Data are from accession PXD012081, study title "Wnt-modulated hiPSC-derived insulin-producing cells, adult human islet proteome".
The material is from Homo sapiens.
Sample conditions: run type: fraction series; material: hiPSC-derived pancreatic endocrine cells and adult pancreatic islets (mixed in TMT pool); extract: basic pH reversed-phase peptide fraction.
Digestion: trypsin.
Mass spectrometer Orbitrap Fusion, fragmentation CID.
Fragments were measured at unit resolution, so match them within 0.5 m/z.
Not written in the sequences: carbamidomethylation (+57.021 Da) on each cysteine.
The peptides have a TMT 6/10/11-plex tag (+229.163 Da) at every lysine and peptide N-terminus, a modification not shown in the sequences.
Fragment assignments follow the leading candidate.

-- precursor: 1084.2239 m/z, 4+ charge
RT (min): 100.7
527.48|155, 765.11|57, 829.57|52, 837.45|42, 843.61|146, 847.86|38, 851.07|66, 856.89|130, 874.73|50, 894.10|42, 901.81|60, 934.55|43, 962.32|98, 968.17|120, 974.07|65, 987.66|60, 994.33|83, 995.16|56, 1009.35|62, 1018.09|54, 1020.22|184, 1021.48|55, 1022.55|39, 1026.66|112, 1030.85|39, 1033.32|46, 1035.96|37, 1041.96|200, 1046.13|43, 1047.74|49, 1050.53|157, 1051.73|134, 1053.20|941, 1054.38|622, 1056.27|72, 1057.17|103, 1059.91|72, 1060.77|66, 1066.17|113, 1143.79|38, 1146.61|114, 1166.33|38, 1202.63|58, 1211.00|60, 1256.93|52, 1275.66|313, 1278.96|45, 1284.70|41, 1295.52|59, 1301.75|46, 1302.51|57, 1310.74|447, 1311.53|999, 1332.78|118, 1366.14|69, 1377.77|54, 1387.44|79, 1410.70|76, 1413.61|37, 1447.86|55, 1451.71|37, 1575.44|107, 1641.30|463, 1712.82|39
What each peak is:
843.61 y6
1053.20 y8
527.48 y8^2
1413.61 y11
1712.82 y14
856.89 y14^2
1021.48 y17^2
829.57 b12^2
894.10 b13^2
1146.61 b18^2
1211.00 b19^2
1275.66 b20^2
1310.74 b21^2
1332.78 b33^3
968.17 b24-H2O^3
1050.53 b26-H2O^3
1575.44 b26-H2O^2 or y27^2
1054.38 y8 M+1
Suggested sequence: HTEDREEGMDVEEGEM[Oxidation]GDEEAPTTCSIPIDYNLYR via the M+1 peak
Confidence in the match: leaning
Lower-ranked matches: HTEDR[Deamidated]EEGMDVEEGEM[Oxidation]GDEEAPTTCSIPIDYNLYR - doubtful
Either deamidation, or the instrument picked a heavier isotope.
Organism: Homo sapiens; Precursor neutral mass: 4332.866 Da (M+1 peak)